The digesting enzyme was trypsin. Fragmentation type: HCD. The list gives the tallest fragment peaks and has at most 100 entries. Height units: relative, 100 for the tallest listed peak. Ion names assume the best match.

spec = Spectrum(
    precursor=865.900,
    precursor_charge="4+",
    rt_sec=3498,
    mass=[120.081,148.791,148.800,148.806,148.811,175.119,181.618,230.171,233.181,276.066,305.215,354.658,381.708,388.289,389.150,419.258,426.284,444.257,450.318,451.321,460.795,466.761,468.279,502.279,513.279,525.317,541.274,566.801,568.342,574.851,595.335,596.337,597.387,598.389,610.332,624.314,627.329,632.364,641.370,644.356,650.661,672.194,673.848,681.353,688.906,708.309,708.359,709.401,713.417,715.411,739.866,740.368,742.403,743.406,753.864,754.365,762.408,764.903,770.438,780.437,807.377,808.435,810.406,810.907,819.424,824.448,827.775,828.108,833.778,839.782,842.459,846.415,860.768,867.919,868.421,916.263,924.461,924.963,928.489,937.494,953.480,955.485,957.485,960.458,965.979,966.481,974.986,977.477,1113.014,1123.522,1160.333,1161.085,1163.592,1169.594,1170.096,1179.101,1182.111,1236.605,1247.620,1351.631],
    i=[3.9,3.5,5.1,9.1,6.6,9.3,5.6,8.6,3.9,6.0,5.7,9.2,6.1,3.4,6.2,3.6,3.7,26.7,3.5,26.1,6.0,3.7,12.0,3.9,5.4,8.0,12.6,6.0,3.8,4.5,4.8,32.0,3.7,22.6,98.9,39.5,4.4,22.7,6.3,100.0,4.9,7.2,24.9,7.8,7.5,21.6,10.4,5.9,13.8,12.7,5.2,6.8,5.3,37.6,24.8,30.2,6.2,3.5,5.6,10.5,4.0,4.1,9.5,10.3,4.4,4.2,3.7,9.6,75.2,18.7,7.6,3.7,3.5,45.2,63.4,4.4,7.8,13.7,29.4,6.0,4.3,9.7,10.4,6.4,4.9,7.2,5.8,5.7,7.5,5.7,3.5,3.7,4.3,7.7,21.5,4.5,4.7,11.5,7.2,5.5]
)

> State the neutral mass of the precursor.
3459.571 Da, which is the difference m/z − 1.00728 multiplied by 4.

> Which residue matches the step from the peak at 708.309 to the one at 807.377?
A residue mass of 99.068, that of valine (V), matches the observed gap of 99.068.

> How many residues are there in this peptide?
The peptide has 29 residues.

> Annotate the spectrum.
175.119	y1
444.257	y4
708.309	y6
354.658	y6++
807.377	y7
762.408	b4
381.708	b4++
466.761	b6++
502.279	b7++
566.801	b8++
1247.620	b9
624.314	b9++
673.848	b10++
753.864	b11++
810.406	b12++
867.919	b13++
924.461	b14++
974.986	b15++
513.279	y5-H3PO4
610.332	y6-H3PO4
709.401	y7-H3PO4
780.437	y8-H3PO4
965.979	b15-H2O++
966.481	b15-NH3++
389.150	C(cam)ID internal
305.215	cleaved tag
754.365	b11++ isotope
810.907	b12++ isotope
868.421	b13++ isotope
924.963	b14++ isotope

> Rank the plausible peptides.
(tmtpro)-GREDAVAEDVC(cam)IDLTC(cam)DSGSQAVPS(ph)PATR, probability 99%

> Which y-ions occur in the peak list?
y1, y4, y6 and y7.

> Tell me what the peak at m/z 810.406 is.
The ion b12++ gives the peak at m/z 810.406; it corresponds to the first 12 residues (GREDAVAEDVCI), charge 2+.